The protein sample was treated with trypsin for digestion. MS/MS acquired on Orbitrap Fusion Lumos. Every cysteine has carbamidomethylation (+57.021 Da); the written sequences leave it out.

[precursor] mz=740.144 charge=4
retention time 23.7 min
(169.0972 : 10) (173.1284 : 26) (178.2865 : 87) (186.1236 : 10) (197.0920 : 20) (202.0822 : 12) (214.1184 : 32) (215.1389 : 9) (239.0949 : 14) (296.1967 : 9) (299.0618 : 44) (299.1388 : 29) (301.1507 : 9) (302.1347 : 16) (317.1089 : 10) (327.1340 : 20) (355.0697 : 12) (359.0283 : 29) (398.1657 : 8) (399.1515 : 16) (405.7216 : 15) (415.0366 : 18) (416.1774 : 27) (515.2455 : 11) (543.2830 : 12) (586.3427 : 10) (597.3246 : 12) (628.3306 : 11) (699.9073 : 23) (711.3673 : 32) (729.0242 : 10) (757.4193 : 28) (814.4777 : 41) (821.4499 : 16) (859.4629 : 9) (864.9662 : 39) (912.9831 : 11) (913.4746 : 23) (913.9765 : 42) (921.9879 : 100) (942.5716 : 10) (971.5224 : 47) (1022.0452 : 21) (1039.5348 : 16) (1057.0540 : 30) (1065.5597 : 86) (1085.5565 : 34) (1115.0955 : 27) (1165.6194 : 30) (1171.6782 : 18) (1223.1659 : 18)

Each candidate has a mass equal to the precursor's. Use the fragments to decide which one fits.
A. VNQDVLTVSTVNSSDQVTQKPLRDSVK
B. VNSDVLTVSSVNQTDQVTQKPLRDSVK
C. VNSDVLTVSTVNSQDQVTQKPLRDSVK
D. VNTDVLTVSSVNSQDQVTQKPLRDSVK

The answer is C.

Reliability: 99%
Assigned peaks: 814.4777 y7, 942.5716 y8, 1171.6782 y10, 586.3427 y10++, 699.9073 y12++, 757.4193 y13++, 821.4499 y14++, 864.9662 y15++, 921.9879 y16++, 971.5224 y17++, 1022.0452 y18++, 1065.5597 y19++, 1115.0955 y20++, 1165.6194 y21++, 214.1184 b2, 301.1507 b3, 416.1774 b4, 515.2455 b5, 628.3306 b6, 912.9831 y16-H2O++, 913.4746 y16-NH3++, 1057.0540 y19-NH3++, 197.0920 b2-NH3, 398.1657 b4-H2O, 399.1515 b4-NH3, 711.3673 b7-H2O, 186.1236 a2, 202.0822 int. NS, 215.1389 int. LT, 302.1347 int. SDV, 317.1089 int. NSD, 913.9765 y16-NH3++ 13C